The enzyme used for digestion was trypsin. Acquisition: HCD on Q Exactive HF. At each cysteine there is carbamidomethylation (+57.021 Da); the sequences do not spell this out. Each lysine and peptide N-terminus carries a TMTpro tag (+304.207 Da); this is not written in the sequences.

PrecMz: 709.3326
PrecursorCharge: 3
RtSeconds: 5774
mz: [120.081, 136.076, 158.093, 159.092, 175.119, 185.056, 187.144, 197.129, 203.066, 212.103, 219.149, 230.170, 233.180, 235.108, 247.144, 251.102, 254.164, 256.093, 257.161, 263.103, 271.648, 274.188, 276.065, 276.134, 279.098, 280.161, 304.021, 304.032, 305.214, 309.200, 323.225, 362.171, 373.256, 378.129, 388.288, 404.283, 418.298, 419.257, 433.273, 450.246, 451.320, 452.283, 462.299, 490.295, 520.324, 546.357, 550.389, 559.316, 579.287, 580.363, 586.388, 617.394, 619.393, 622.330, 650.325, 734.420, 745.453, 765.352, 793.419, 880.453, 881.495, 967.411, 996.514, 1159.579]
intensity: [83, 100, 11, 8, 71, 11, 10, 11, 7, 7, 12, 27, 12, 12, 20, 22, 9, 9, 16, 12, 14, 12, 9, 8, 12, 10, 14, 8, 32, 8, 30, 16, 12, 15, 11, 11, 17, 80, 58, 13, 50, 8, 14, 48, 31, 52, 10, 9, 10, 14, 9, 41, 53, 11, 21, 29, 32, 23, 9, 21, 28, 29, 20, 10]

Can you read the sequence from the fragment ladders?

Given a precursor m/z of 709.3326 and a charge of 3+, the neutral mass equals 2124.976 Da.

The y ladder begins at 19.018 (water plus a proton) and is read from the C-terminus:
y1 175.119: +156.101 = R
y2 274.188: +99.069 = V
y3 373.256: +99.068 = V
y4 520.324: +147.068 = F
y5 619.393: +99.069 = V
y6 734.420: +115.027 = D
y7 881.495: +147.075 = F
y8 996.514: +115.019 = D
y9 1159.579: +163.065 = Y
From the final y ion to the whole peptide (MH+): 966.40 = a gap, not read here

b series, N-terminal residue first, counted from a proton (1.007):
b1 419.257: +418.250 = N with the terminal +304.21
b2 490.295: +71.038 = A
b3 650.325: +160.030 = C(+57.02)
b4 765.352: +115.027 = D
b6 967.411: +202.059 = a gap (could be A + M, or D + S, in either order)

From these steps alone: NACD(202.059 Da)YDFDVFVVR.

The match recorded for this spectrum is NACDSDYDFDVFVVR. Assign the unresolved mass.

202.059 Da is SD, whose residues add up to 202.059.
The whole peptide comes to 2124.975 Da, against 2124.976 measured.

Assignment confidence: confident
Assignments: 120.081 (Imm-F) | 136.076 (Imm-Y) | 158.093 (y_1-NH3) | 175.119 (y_1) | 185.056 (int. DS-H2O) | 203.066 (int. DS) | 219.149 (int. VF-CO) | 235.108 (int. DF-CO) | 247.144 (int. VF) | 251.102 (int. DY-CO) | 257.161 (y_2-NH3) | 263.103 (int. DF) | 274.188 (y_2) | 276.065 (int. CD) | 279.098 (int. DY) | 305.214 (cleaved tag) | 362.171 (int. FDV) | 373.256 (y_3) | 378.129 (int. DFD) | 419.257 (b_1) | 462.299 (a_2) | 490.295 (b_2) | 520.324 (y_4) | 619.393 (y_5) | 622.330 (a_3) | 650.325 (b_3) | 734.420 (y_6) | 765.352 (b_4) | 881.495 (y_7) | 967.411 (b_6) | 996.514 (y_8) | 1159.579 (y_9)